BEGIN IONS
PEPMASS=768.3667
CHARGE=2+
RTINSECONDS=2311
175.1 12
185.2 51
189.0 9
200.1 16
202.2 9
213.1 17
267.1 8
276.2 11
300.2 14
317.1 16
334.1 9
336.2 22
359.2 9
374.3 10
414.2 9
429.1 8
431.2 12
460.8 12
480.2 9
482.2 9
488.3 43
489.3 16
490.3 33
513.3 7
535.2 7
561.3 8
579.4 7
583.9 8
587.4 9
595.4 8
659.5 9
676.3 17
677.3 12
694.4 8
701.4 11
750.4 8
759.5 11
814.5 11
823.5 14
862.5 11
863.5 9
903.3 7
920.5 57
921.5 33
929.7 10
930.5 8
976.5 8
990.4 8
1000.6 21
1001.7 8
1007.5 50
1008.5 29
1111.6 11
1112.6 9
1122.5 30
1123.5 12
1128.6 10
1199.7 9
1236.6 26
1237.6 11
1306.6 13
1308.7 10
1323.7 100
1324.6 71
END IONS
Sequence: LVSNDSPFWWER
Certainty: 99%
Alternatives: -
PTMs: none
Calculated monoisotopic mass: 1534.7205 Da
Precursor mass error: -1.1 ppm
Bonds covered: 9 of 11
Order not fixed by the main ion series: L1-V2, W10-E11
Peaks accounted for:
175.1 y1
185.2 a2
213.1 b2
300.2 b3
414.2 b4
460.8 y6++
490.3 y3
676.3 y4
759.5 precursor-H2O++
823.5 y5
920.5 y6
921.5 y6 M+1
990.4 y7-NH3
1007.5 y7
1008.5 y7 M+1
1122.5 y8
1123.5 y8 M+1
1236.6 y9
1237.6 y9 M+1
1323.7 y10
1324.6 y10 M+1

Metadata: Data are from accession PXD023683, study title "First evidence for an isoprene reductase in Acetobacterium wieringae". Recorded for this sample: organism: enrichment culture (Acetobacterium wieringae and Comamonas sp.); material: cells; medium: H2/bicarbonate minimal medium; treatment: isoprene; time: 10 days. Peptides were generated by digestion with trypsin. Mass spectrometer Orbitrap Fusion Lumos, fragmentation HCD. Fragment m/z values are accurate only to about 0.5.